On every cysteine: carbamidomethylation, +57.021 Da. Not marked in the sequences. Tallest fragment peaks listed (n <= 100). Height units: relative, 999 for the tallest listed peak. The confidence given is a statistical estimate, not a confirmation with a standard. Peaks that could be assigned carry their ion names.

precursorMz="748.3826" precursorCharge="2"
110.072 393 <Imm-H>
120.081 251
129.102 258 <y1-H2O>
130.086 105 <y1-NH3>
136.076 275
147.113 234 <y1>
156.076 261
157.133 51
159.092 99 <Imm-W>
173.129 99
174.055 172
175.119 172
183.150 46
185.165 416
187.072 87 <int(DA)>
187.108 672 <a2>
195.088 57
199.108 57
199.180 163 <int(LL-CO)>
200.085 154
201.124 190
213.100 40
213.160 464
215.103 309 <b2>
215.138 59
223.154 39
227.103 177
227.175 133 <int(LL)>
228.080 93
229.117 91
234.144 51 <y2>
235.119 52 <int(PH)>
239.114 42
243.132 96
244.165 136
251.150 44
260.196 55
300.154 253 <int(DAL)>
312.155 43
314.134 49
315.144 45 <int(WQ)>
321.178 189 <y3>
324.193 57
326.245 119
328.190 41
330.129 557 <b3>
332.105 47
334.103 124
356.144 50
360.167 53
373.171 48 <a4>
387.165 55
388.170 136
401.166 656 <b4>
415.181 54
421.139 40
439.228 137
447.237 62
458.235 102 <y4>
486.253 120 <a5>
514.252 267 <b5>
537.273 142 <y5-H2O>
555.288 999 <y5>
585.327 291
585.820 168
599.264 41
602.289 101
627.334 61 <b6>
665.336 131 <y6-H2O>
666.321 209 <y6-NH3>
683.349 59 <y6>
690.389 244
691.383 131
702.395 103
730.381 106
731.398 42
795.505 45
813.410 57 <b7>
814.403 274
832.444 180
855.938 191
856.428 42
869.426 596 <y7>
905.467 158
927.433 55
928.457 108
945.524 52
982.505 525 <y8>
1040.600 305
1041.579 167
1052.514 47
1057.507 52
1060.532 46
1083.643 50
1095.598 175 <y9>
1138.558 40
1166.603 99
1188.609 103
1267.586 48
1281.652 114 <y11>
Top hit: DVDALLWQPHSSK
Certainty: high
Other contenders: none found
PTMs: none
Cleavages seen: 11 of 12
Source protein: NudC domain-containing protein 1 (NUDCD1, Q96RS6)
Organism: Homo sapiens

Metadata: Species sampled: Homo sapiens. Experimental condition: run type: fraction series; strain: Hep3B; material: cells; health: hepatocellular carcinoma; method: Q Exactive, data-dependent LC-MS/MS; fraction: fraction 6. Peptide fragmentation: HCD.